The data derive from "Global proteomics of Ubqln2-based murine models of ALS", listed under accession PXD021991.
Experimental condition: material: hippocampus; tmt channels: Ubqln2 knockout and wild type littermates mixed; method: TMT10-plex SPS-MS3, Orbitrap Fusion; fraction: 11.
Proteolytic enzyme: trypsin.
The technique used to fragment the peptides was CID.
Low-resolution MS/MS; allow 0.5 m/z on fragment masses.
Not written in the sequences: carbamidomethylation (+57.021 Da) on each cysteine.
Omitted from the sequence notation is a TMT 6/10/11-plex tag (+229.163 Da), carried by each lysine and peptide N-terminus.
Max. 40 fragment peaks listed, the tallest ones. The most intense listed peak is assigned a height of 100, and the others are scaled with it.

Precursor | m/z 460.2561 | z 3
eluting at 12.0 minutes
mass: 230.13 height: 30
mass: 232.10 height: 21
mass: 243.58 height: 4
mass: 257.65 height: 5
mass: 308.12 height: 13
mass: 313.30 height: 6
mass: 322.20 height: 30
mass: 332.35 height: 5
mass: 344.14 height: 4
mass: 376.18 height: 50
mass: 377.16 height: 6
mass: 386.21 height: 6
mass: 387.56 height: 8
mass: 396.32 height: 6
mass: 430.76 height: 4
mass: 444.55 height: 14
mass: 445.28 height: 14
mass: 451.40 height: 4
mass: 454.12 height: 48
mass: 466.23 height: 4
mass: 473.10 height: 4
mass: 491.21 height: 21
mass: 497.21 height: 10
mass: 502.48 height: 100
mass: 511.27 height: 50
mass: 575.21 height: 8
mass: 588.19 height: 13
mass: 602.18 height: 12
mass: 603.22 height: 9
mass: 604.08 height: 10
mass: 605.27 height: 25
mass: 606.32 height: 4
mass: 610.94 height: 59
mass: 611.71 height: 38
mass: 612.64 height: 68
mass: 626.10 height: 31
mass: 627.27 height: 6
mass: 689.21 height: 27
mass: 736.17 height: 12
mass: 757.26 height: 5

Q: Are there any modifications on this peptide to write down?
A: None.

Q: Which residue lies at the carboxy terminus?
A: Lysine (K).

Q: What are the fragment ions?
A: 376.18 is y_1; 491.21 is y_2; 605.27 is y_3; 736.17 is y_4; 386.21 is b_1; 257.65 is b_2(2+); 322.20 is b_3(2+); 387.56 is b_4(2+); 444.55 is b_5(2+); 502.48 is b_6(2+); 588.19 is y_3-NH3; 497.21 is y_6(2+) or b_2-NH3; 454.12 is prec-H2O(3+); 377.16 is y_1 13C; 606.32 is y_3 13C

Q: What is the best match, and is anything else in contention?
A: RQEMNDK (99%)

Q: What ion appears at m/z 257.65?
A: The peak at m/z 257.65 comes from b_2(2+), that is, the first 2 residues (RQ), charge 2+.

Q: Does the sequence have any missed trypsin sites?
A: 1, located after R1.